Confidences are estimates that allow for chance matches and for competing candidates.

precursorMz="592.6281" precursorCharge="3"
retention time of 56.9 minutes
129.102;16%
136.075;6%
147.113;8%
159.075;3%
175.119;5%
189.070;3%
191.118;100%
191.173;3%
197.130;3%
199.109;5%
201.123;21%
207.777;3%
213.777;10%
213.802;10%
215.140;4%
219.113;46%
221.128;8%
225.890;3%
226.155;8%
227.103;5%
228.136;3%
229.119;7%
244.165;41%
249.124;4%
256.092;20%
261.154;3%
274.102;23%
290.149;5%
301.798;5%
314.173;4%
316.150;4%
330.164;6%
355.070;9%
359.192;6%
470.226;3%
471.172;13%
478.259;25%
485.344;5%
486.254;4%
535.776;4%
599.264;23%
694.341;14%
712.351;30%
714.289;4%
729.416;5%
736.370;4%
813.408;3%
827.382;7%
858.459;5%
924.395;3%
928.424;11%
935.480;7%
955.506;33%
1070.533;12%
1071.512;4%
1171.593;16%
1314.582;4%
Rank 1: AFASDITDPEEDKIPK
Match confidence: 99%
Modifications: none
Calculated monoisotopic mass: 1774.8625 Da
Precursor mass error: -0.0 ppm
Explained intensity: 77%
Backbone bonds with an ion: 10 of 15
Protein: S-arrestin (Sag, P20443)
Protein positions: 152-167
Measured neutral mass: 1774.862 Da
Identified fragments:
129.102;16% (y1-H2O)
136.075;6% (none)
147.113;8% (y1)
159.075;3% (internal-AS)
175.119;5% (none)
189.070;3% (none)
191.118;100% (a2)
191.173;3% (none)
197.130;3% (internal-IT-H2O)
199.109;5% (internal-PE-CO)
201.123;21% (internal-DI-CO)
207.777;3% (none)
213.777;10% (none)
213.802;10% (none)
215.140;4% (internal-IT)
219.113;46% (b2)
221.128;8% (none)
225.890;3% (none)
226.155;8% (y2-H2O)
227.103;5% (internal-PE)
228.136;3% (none)
229.119;7% (internal-DI)
244.165;41% (y2)
249.124;4% (none)
256.092;20% (internal-ASD-H2O)
261.154;3% (none)
274.102;23% (internal-ASD)
290.149;5% (b3)
301.798;5% (none)
314.173;4% (none)
316.150;4% (internal-SDI)
330.164;6% (internal-DIT)
355.070;9% (none)
359.192;6% (none)
470.226;3% (none)
471.172;13% (internal-DPEE)
478.259;25% (y8 2+)
485.344;5% (y4)
486.254;4% (internal-EDKI)
535.776;4% (y9 2+)
599.264;23% (internal-PEEDK)
694.341;14% (none)
712.351;30% (internal-PEEDKI)
714.289;4% (none)
729.416;5% (y6)
736.370;4% (none)
813.408;3% (none)
827.382;7% (none)
858.459;5% (y7)
924.395;3% (none)
928.424;11% (none)
935.480;7% (none)
955.506;33% (y8)
1070.533;12% (y9)
1071.512;4% (none)
1171.593;16% (y10)
1314.582;4% (none)

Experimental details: Organisms in this study: Bos taurus and Mus musculus. The protein sample was treated with trypsin for digestion. Spectra were acquired by HCD fragmentation; the instrument was Q Exactive HF.